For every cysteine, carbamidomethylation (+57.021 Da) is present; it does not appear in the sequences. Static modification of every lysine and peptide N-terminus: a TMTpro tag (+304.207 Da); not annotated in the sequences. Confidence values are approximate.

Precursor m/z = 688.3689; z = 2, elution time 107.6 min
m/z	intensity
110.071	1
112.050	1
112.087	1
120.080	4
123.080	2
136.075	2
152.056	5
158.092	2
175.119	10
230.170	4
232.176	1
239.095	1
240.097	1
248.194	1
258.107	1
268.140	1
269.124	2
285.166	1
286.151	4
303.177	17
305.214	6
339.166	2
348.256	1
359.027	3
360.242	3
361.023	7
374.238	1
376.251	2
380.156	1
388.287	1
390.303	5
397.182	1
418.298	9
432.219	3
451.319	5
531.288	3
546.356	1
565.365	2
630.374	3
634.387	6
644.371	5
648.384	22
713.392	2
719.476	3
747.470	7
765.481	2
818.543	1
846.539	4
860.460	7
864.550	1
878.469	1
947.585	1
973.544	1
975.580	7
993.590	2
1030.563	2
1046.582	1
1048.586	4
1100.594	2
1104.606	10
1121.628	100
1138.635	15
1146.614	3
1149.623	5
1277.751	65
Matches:
  IFS(+79.97)IVEQR [99%]
PTMs: phosphorylation on S3
Elemental formula: C53[13C]7H100N13[15N]2O19P
Calculated monoisotopic mass: 1374.7233 Da
Matched intensity: 27%
Taxon: Mus musculus
Stretches of unproven order: none
Peak identities: y1 = 175.119, y2 = 303.177, y3 = 432.219, y4 = 531.288, y5 = 644.371, b1 = 418.298, b2 = 565.365, y1-NH3 = 158.092, y2-H2O = 285.166, y2-NH3 = 286.151, y6-H3PO4 = 713.392, y6-H2O(2+) = 397.182, y7-H3PO4 = 860.460, b3-H3PO4 = 634.387, b4-H3PO4 = 747.470, b5-H3PO4 = 846.539, b6-H3PO4 = 975.580, a1 = 390.303, internal-S(+79.97)IV = 380.156, immonium R-NH3 = 112.087, immonium F = 120.080, intact tag = 305.214

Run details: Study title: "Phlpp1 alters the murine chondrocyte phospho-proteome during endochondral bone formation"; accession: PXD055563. The material is from Mus musculus. The proteins were cleaved with trypsin. MS instrument: Orbitrap Fusion Lumos.